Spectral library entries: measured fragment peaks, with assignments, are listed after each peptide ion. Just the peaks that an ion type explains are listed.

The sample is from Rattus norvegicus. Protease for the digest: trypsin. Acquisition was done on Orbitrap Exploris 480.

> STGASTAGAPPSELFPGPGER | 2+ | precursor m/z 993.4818
120.081 66 imm. F
175.119 3 y1
212.103 13 internal-GPG
228.098 3 b3-H2O
230.113 11 internal-TGA
317.146 4 b4
612.310 24 y6
615.269 3 b8-H2O
641.824 25 y12++
671.339 4 internal-PPSELF
686.311 7 b9-H2O
759.379 6 y7
872.464 5 y8
1088.533 3 y10
1185.592 9 y11
1282.642 100 y12
1353.683 6 y13
1410.701 26 y14
1481.740 10 y15
1582.790 4 y16
1669.818 3 y17
Probability: 99%

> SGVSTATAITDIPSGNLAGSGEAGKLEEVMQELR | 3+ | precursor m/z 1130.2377
173.092 17 internal-TA
175.119 37 y1
242.114 17 internal-PSG
244.129 39 b3
288.203 39 y2
313.151 16 b4-H2O
330.166 18 y5-NH3++
331.163 15 b4
356.156 20 internal-PSGN
401.203 21 internal-AITD
414.198 43 b5-H2O
417.246 15 y3
432.209 20 b5
469.240 26 internal-PSGNL
485.235 31 b6-H2O
503.247 20 b6
545.302 15 y4
586.282 24 b7-H2O
604.293 18 b7
657.320 54 b8-H2O
675.332 33 b8
676.341 50 y5
775.416 26 y6
788.416 18 b9
904.454 22 y7
1033.496 16 y8
1146.591 27 y9
1301.144 21 y25++
1331.695 22 y11
1402.732 17 y12
1588.800 20 y14
1732.848 30 y16
1803.885 19 y17
2272.125 100 y22
Probability: 99%